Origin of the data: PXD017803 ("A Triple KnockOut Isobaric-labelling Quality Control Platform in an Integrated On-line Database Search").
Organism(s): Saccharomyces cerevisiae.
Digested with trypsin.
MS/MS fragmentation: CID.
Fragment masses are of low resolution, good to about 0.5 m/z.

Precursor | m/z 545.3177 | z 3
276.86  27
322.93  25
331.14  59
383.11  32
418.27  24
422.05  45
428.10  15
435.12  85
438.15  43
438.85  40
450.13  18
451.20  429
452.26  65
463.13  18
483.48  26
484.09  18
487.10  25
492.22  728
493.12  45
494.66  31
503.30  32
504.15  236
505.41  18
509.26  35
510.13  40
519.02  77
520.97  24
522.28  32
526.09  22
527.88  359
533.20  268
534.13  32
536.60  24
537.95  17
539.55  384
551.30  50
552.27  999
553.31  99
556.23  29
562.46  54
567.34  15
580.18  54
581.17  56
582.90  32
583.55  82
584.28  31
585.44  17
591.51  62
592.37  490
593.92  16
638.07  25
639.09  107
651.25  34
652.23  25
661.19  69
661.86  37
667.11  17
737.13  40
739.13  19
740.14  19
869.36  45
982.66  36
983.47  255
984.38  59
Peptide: [+304.2054]-GSTTFANISK[+304.2054] 85% / something unlisted 15%
Elemental formula: C58[13C]14H120N18[15N]2O22; Monoisotopic mass: 1632.9296 Da; Precursor error: +1.0 ppm; Intensity explained: 46%
Fragment assignments:
m/z 435.12: b6 2+
m/z 451.20: y1
m/z 452.26: y1 13C
m/z 492.22: y6 2+ or b7 2+
m/z 522.28: a3
m/z 533.20: b3-NH3
m/z 534.13: b3-NH3 13C
m/z 539.55: prec-H2O 3+
m/z 583.55: b9-H2O 2+
m/z 592.37: b9 2+
m/z 869.36: b6
m/z 983.47: y6 or b7